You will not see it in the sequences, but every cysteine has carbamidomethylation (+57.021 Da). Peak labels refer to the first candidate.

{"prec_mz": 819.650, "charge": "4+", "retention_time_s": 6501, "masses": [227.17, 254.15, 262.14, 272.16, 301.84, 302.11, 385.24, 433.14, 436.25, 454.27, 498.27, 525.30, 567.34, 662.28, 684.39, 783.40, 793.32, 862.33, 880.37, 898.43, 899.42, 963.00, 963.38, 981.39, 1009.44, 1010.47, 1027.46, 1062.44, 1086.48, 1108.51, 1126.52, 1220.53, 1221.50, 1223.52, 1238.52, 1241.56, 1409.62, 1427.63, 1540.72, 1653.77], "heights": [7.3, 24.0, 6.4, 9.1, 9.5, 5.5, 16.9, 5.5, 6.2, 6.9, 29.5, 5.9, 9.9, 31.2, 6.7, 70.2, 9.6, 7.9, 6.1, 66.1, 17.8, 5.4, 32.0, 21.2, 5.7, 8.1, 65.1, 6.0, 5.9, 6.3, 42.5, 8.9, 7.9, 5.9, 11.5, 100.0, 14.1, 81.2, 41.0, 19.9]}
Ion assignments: 262.14 [y2 +DK]; 498.27 [y4 +HV]; 783.40 [y7 +GLD]; 898.43 [y8 +N(deam)]; 1027.46 [y9 +E]; 1126.52 [y10 +V]; 1241.56 [y11 +D]; 1427.63 [y12 +W]; 1540.72 [y13 +L]; 963.00 [y17++]; 662.28 [b6]; 793.32 [b7 +M]; 880.37 [b8 +S]; 981.39 [b9 +T]; 1238.52 [b12 +VAS]; 1009.44 [y9-H2O]; 1108.51 [y10-H2O]; 1409.62 [y12-H2O]; 862.33 [b8-H2O]; 963.38 [b9-H2O]; 1062.44 [b10-H2O]; 1220.53 [b12-H2O]; 1221.50 [b12-NH3]; 254.15 [internal TVA-H2O]; 272.16 [internal TVA]; 385.24 [internal LGTL]
Peptide call: TKDEGMMSTVASLGTLLLWDVEN(deam)GLDHVDK
Posterior probability: 99%
PTMs: deamidation on N23; Molecular formula: C141H227N35O50S2; Calculated monoisotopic mass: 3274.5737 Da; Matched intensity: 86%; Cleavages seen: 15 of 29; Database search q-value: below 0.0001; From protein: 26S proteasome regulatory subunit RPN1 (SMACR_04798, A0A8S9A7L0); Position in protein: 408-437; Order taken from the database: T1-M6, V10-S12, G14-L17, G24-D26, H27-V28, D29-K30

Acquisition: The biological material was derived from Sordaria macrospora. Mycelium ground in liquid nitrogen, buffer extraction, ethanol precipitation, trypsin or GluC digestion; fractionated peptides on Ultimate 3000 nanoLC with Q Exactive HF, or unfractionated on Orbitrap Fusion Lumos for label-free quantification and PRM; PEAKS searches. Experimental condition: strain: R19027 (wild type); genotype: wild type; genome: PRJNA391581; material: mycelium; time: 7 days; medium: BMM liquid medium; method: trypsin digestion, pH 8. Digestion: trypsin.